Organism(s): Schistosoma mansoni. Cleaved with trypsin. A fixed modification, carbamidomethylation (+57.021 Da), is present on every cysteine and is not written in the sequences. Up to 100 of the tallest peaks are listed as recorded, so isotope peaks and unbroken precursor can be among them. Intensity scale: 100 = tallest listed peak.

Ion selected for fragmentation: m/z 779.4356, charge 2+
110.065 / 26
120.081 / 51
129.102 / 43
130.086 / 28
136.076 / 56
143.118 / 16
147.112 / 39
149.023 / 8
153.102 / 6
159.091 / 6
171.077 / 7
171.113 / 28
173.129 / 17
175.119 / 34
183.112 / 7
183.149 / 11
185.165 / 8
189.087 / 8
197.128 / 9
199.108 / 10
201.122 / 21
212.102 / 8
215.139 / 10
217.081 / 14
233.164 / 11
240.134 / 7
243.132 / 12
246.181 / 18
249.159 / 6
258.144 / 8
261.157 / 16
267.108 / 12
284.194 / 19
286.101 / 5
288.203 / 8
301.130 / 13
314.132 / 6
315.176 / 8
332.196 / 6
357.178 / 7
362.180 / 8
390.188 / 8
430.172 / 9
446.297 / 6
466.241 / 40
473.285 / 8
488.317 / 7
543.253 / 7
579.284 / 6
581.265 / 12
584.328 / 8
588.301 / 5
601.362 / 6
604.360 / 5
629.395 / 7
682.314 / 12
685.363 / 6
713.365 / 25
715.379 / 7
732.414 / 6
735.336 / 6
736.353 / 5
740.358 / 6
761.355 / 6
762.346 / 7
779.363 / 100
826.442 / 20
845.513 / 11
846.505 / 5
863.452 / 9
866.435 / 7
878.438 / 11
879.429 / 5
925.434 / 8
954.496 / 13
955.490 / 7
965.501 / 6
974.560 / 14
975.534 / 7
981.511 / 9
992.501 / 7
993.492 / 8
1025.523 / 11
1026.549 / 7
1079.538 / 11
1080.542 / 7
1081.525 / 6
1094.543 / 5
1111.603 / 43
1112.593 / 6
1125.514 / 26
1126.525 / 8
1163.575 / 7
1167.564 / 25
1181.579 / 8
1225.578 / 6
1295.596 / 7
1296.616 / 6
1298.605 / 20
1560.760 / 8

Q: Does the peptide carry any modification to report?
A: None to report.

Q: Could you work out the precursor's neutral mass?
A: It is 1556.857 Da, since (m/z − 1.00728) × 2 gives that value.

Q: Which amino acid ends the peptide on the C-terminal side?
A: The residue is lysine (K).

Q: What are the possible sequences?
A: GLLYHEIQASSLVK (confident)

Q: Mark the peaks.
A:
129.102  y1-H2O
130.086  y1-NH3
136.076  Y immonium
143.118  a2
147.112  y1
153.102  b2-H2O
171.113  b2
246.181  y2
284.194  b3
430.172  internal-YHE
446.297  y4
543.253  internal-LYHE
584.328  b5
604.360  y6
685.363  y12-H2O 2+
713.365  b6
732.414  y7
826.442  b7
845.513  y8
954.496  b8
974.560  y9
1025.523  b9
1094.543  b10-H2O
1111.603  y10
1112.593  b10
1181.579  b11-H2O

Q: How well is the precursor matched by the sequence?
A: With a calculated m/z of 779.4354, the error comes to +0.3 ppm.

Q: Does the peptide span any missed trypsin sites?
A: Zero missed sites.